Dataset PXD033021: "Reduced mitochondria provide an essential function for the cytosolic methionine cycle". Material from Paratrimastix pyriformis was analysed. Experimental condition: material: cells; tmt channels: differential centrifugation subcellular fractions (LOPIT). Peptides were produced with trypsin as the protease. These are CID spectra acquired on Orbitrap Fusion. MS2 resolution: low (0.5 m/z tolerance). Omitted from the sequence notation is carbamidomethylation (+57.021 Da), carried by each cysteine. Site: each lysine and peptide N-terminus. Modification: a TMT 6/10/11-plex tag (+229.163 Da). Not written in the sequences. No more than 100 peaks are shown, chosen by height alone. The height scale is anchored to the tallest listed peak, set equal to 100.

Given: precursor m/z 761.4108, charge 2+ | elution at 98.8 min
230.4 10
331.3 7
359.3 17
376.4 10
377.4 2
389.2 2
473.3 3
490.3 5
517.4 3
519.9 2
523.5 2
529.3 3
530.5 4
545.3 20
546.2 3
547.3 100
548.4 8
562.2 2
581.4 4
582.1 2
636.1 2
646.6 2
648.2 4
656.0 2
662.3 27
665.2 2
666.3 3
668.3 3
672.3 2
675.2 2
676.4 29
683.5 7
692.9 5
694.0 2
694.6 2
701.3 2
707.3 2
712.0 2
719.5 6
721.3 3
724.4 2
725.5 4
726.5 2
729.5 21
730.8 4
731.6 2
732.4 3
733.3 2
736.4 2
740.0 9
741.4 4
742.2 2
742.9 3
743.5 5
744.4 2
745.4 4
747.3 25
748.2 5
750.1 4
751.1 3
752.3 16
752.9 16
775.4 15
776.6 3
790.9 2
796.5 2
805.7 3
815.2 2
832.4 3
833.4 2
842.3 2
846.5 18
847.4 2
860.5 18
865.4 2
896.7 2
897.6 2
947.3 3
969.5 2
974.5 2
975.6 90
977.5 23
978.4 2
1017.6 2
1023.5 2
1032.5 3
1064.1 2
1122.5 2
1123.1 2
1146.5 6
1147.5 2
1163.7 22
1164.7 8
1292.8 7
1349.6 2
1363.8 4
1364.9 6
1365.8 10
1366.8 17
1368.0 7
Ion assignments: 376.4 y1; 490.3 y2; 547.3 y3; 662.3 y4; 775.4 y5; 846.5 y6; 977.5 y7; 1163.7 y8; 545.3 b2; 676.4 b3; 747.3 b4; 860.5 b5; 975.6 b6; 1032.5 b7; 1146.5 b8; 473.3 y2-NH3; 529.3 y3-H2O; 331.3 a1; 517.4 a2; 648.2 a3; 832.4 a5; 359.3 b1 or y1-NH3; 752.3 precursor-H2O++; 377.4 y1 iso1; 546.2 b2 iso1; 548.4 y3 iso1; 748.2 b4 iso1; 776.6 y5 iso1; 847.4 y6 iso1; 978.4 y7 iso1; 1147.5 b8 iso1; 1164.7 y8 iso1
What it could be:
* Q[Deamidated]WMAIDGNK (secure, 99%)
Modifications: deamidation on Q1
Intensity explained: 66%
Backbone bonds with an ion: 8 of 8
Protein: Pyruvate:ferredoxin oxidoreductase (PAPYR_12211, A0ABQ8U3W5)
Residues: 715-723
Measured neutral mass: 1520.807 Da
Stretches of unproven order: none